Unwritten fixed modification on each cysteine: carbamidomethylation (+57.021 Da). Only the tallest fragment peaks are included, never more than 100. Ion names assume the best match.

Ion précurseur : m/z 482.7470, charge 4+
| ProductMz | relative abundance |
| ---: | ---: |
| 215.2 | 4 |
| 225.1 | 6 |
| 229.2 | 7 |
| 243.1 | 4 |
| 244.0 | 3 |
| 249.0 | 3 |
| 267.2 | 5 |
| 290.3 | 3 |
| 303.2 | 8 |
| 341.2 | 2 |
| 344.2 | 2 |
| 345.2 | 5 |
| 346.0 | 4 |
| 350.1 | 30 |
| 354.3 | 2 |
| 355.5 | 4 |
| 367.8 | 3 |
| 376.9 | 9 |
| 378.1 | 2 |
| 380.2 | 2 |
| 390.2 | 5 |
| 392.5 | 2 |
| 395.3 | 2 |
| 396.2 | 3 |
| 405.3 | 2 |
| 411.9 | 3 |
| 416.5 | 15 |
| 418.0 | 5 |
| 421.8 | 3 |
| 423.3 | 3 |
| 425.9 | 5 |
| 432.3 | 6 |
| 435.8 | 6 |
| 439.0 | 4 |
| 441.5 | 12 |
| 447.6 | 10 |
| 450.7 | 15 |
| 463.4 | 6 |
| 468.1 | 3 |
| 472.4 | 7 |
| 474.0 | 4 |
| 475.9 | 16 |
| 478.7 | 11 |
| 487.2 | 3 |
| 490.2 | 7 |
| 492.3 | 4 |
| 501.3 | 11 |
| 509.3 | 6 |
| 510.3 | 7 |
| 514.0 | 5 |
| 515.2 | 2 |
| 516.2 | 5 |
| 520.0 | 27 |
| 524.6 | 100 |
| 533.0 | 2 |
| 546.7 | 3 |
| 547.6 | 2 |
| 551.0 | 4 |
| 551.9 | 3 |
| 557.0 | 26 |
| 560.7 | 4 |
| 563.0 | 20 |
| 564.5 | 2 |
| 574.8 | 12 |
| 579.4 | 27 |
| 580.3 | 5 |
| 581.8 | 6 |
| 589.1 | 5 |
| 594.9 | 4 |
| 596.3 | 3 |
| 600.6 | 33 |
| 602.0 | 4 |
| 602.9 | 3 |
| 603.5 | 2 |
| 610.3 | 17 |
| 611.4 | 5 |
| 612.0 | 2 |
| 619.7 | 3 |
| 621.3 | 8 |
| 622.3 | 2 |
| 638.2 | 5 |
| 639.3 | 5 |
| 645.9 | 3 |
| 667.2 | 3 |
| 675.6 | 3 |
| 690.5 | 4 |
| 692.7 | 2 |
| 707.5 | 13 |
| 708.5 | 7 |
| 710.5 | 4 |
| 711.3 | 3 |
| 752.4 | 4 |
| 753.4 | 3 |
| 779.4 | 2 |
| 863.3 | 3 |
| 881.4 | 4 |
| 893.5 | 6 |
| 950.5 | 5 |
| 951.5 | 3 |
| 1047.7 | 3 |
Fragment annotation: 243.1 [b2]; 303.2 [y2]; 350.1 [y8(3+)]; 416.5 [y3]; 441.5 [b7(2+)]; 447.6 [y6(2+)]; 450.7 [b11(3+)]; 475.9 [y7(2+)]; 478.7 [parent-H2O(4+)]; 520.0 [y12(3+)]; 524.6 [y8(2+)]; 563.0 [y13(3+)]; 579.4 [y4]; 580.3 [y4 M+1]; 600.6 [y14(3+)]; 610.3 [a5]; 707.5 [y5]; 708.5 [y5 M+1]; 881.4 [b7]; 893.5 [y6]; 1047.7 [y8]
Best hit: [+42.0106]-SLEHEKDPGWQYLKR
Confidence in the match: 0.99
Modified residues: acetylation on the N-terminus; Molecular formula: C87H130N24O26; Matched intensity: 52%; Measured neutral mass: 1926.959 Da; Residues whose order the peaks leave open: H4-D7, K14-R15

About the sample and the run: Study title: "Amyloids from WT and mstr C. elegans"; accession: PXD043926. Sample origin: Caenorhabditis elegans. Recorded for this sample: strain: N2; genotype: wild type; material: whole worms; time: young adult; extract: amyloid enrichment (water-recovered, NaCl-precipitated insoluble fraction). Protease used: trypsin. Measured on Orbitrap Fusion Lumos (HCD). Fragment m/z values are accurate only to about 0.5.